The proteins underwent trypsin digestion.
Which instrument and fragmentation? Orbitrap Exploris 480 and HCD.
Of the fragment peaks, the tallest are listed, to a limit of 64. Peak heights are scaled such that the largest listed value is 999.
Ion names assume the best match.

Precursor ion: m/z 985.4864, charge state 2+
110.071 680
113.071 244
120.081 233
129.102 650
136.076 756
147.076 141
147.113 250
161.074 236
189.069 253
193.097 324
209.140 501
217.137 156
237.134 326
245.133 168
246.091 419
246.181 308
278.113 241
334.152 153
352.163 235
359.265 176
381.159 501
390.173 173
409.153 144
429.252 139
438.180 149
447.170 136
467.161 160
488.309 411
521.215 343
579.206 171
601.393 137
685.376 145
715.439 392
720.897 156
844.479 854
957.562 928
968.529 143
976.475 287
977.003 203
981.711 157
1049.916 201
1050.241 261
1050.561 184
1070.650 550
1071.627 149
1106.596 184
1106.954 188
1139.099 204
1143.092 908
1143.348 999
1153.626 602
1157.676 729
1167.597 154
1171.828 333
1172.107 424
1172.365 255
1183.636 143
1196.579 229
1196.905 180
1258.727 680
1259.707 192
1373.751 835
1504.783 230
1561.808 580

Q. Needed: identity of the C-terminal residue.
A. Lysine, symbol K.

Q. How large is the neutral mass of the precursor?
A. It comes to 1968.958 Da, via (m/z − 1.00728) × 2.

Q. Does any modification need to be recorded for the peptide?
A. No, none to report.

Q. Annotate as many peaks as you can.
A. 147.11 [y1] | 246.18 [y2] | 359.27 [y3] | 488.31 [y4] | 601.39 [y5] | 715.44 [y6] | 844.48 [y7] | 957.56 [y8] | 1070.65 [y9] | 1157.68 [y10] | 1258.73 [y11] | 1373.75 [y12] | 1504.78 [y13] | 1561.81 [y14] | 189.07 [b2] | 246.09 [b3] | 409.15 [b4] | 129.10 [y1-H2O] | 579.21 [b6-H2O] | 161.07 [a2] | 381.16 [a4] | 976.48 [parent-H2O 2+] | 278.11 [GYG internal] | 467.16 [YGMD internal] | 136.08 [immonium Y]

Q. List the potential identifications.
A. GMGYGMDTSLIENIEIVK - 0.99

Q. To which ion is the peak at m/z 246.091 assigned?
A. The ion at m/z 246.091 is b3, corresponding to the first 3 residues (GMG), charge 1+.

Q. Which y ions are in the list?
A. y1, y2, y3, y4, y5, y6, y7, y8, y9, y10, y11, y12, y13 and y14.

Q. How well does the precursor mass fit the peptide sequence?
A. Theoretical m/z 985.4841; mass error +2.3 ppm.

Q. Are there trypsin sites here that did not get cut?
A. Zero missed sites.